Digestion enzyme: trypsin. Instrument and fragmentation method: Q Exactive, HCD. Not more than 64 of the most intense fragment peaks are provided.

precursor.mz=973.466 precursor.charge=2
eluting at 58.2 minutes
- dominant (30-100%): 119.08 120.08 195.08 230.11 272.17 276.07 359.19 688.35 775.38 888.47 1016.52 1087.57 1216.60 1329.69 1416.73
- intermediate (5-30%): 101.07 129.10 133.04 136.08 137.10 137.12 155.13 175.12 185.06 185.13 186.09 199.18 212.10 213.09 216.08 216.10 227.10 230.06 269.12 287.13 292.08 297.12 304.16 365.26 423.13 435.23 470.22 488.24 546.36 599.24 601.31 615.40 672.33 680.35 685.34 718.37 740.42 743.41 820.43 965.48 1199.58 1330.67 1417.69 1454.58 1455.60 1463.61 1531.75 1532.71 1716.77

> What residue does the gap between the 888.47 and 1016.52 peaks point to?
The distance between the peaks is 128.05, which fits the residue mass of glutamine (Q), 128.06.

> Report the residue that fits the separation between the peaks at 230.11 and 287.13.
Taking the difference yields 57.02, in agreement with glycine (G), residue mass 57.02.

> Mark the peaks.
imm(Q): 101.07
y1: 185.13
int(QG): 186.09
b2-H2O: 212.10
b2-NH3: 213.09
b2: 230.11
b3-H2O: 269.12
b3: 287.13
y3: 359.19
y4-H2O: 470.22
y4: 488.24
b6-H2O: 599.24
y5: 601.31
y6: 688.35
y7: 775.38
y8: 888.47
y9: 1016.52
y10: 1087.57
y11-NH3: 1199.58
y11: 1216.60
y12: 1329.69
y13: 1416.73
y14: 1531.75

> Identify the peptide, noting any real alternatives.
{"TQGQDSLEAQLSSLESSR[+10.0083]": 0.99}

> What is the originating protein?
Histone-lysine N-methyltransferase 2A (KMT2A, Q03164), residues 2791 to 2808.

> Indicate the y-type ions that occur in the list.
y1, y3, y4, y5, y6, y7, y8, y9, y10, y11, y12, y13 and y14.